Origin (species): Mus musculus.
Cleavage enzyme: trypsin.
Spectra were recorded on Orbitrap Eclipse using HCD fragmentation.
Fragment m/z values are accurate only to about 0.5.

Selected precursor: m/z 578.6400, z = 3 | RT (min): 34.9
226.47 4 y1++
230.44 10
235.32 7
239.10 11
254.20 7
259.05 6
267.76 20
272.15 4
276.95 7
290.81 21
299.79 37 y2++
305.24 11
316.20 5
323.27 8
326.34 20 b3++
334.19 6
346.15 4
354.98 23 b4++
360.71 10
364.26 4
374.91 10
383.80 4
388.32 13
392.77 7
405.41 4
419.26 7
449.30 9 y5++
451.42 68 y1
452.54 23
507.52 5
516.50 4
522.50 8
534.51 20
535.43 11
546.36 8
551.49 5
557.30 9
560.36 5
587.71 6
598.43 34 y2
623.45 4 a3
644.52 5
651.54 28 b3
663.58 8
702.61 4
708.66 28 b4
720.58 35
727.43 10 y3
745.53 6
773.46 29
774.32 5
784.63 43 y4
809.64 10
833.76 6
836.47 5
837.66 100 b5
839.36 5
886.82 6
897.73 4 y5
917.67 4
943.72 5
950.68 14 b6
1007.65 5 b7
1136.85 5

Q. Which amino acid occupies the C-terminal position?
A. Lysine (K).

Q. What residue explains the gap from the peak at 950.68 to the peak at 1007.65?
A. The two peaks differ by 56.97; this matches glycine (G), residue mass 57.02.

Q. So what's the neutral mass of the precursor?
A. 1732.898 Da, calculated as (m/z − 1.00728) × 3.

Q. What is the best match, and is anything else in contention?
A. [+304.2071]-M[+15.9949]QAGEIGEM[+15.9949]K[+304.2071]
Probability: 99%
Also possible: -

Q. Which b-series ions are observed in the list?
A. b3, b4, b5, b6 and b7.

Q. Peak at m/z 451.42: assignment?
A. The identity of the m/z 451.42 peak is y1: the last residue (K), charge 1+.

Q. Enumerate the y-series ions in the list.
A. y1, y2, y3, y4 and y5.

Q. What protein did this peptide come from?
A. Y-box-binding protein 3 (Ybx3, Q9JKB3), residues 251 to 260.